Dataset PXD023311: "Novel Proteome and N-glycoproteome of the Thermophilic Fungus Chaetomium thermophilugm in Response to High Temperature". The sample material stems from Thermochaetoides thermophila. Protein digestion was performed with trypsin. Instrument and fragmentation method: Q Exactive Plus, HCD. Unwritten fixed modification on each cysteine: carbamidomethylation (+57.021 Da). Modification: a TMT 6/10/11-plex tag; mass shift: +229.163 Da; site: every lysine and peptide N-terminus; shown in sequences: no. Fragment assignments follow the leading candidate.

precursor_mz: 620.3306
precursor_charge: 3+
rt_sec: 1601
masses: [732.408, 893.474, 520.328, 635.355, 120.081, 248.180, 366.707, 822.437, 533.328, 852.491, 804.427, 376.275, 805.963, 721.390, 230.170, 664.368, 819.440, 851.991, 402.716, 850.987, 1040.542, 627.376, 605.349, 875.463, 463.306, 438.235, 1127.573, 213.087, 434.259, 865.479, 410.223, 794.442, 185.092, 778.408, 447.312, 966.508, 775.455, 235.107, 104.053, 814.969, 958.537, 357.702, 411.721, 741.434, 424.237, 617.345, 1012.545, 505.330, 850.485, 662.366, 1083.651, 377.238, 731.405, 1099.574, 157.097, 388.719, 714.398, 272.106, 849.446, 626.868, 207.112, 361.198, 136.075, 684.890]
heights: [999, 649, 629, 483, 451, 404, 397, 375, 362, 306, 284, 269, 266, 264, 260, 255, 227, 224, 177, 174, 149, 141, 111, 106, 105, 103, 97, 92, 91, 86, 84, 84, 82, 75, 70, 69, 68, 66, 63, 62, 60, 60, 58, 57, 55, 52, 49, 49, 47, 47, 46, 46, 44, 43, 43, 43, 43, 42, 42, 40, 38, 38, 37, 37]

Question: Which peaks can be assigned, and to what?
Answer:
376.275	y1 +K
463.306	y2 +S
520.328	y3 +G
635.355	y4 +D
732.408	y5 +P
366.707	y5²⁺
819.440	y6 +S
410.223	y6²⁺
966.508	y7 +F
434.259	b2 +GF
533.328	b3 +V
664.368	b4 +M
721.390	b5 +G
822.437	b6 +T
893.474	b7 +A
1040.542	b8 +F
1127.573	b9 +S
617.345	y4-H2O
714.398	y5-H2O
357.702	y5-H2O²⁺
804.427	b6-H2O
875.463	b7-H2O
505.330	a3
794.442	a6
865.479	a7
1012.545	a8
1099.574	a9
157.097	int(SP-CO)
185.092	int(SP)
207.112	int(FS-CO)
213.087	int(PD)
235.107	int(FS)
104.053	immonium M
120.081	immonium F
230.170	cleaved tag

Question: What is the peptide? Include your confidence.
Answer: GFVMGTAFSPDGSK 0.99

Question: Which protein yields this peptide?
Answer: Putative actin cortical patch component protein (CTHT_0046070, G0S9J1, Chaetomium thermophilum), residues 190 to 203.

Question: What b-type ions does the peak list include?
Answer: b2, b3, b4, b5, b6, b7, b8 and b9.